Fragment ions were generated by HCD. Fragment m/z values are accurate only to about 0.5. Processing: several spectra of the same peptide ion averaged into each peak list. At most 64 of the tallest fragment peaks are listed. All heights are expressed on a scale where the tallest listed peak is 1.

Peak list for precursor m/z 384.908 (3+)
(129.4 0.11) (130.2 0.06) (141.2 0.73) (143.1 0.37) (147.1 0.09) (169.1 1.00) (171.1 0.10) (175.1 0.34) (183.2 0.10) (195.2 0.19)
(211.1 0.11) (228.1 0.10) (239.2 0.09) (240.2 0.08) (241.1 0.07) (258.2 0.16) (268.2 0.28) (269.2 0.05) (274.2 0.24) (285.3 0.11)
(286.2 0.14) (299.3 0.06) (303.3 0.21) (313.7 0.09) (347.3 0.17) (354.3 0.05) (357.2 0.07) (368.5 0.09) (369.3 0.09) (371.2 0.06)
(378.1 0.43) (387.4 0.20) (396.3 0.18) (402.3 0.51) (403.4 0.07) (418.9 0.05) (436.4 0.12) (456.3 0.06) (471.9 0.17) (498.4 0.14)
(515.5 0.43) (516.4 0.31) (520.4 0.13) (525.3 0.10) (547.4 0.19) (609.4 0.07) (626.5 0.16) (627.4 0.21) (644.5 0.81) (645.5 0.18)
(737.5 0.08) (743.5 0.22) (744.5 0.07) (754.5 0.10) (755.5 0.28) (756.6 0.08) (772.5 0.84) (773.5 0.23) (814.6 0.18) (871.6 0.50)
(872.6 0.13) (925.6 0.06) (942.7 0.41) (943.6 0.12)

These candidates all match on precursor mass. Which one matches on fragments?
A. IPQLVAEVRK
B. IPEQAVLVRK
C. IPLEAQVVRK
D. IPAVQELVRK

D
b and y ions matched in the spectrum: 8 for A, 9 for B, 7 for C and 13 for D.

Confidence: very strong
Explained peaks:
- 147.1: y1
- 183.2: a2
- 211.1: b2
- 258.2: y4²⁺ or y6³⁺
- 285.3: y2-H2O
- 286.2: y2-NH3
- 303.3: y2
- 402.3: y3
- 403.4: y3+i
- 436.4: y7²⁺
- 471.9: y8²⁺
- 498.4: y4-NH3
- 515.5: y4
- 520.4: y9²⁺
- 626.5: y5-H2O
- 627.4: y5-NH3
- 644.5: y5
- 645.5: y5+i
- 754.5: y6-H2O
- 755.5: y6-NH3
- 756.6: y6-NH3+i
- 772.5: y6
- 773.5: y6+i
- 871.6: y7
- 872.6: y7+i
- 925.6: y8-NH3
- 942.7: y8
- 943.6: y8+i